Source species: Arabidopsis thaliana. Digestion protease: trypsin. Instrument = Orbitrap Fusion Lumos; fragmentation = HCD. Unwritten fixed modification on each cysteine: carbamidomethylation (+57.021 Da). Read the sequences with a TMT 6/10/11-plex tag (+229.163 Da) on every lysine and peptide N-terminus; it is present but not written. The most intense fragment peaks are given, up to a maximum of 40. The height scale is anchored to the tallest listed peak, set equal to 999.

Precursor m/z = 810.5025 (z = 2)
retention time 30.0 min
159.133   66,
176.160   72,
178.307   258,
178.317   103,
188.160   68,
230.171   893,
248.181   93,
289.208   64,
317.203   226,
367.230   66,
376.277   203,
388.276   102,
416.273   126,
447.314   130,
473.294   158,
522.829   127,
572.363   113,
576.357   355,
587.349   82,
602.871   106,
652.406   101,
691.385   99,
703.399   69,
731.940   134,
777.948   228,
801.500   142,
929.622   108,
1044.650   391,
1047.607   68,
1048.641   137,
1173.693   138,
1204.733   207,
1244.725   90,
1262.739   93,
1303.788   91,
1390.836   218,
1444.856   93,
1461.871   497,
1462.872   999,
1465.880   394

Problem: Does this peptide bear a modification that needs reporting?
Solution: No reportable modification.

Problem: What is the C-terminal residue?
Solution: The residue is lysine (K).

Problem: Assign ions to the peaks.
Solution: y1 +K at 376.277 | y2 +A at 447.314 | y3 +E at 576.357 | y4 +D at 691.385 | y5 +K at 1048.641 | y7 +GV at 1204.733 | y7++ at 602.871 | y8++ +V at 652.406 | b1 +S at 317.203 | b2 +V at 416.273 | b3 +G at 473.294 | b4 +V at 572.363 | b5 +K at 929.622 | b6 +D at 1044.650 | b6++ at 522.829 | b7 +E at 1173.693 | b7++ at 587.349 | b8 +A at 1244.725 | a1 at 289.208 | a2 at 388.276 | parent-H2O++ at 801.500 | cleaved tag at 230.171

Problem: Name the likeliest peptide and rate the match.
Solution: SVGVKDEAK
Certainty: 0.99

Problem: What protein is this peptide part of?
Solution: Long chain acyl-CoA synthetase 4 (LACS4, Q9T0A0), residues 98 to 106; the same sequence is also encoded elsewhere (other genes: 3).

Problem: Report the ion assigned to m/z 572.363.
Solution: The peak at m/z 572.363 is assigned to b4, which represents the first 4 residues (SVGV), charge 1+.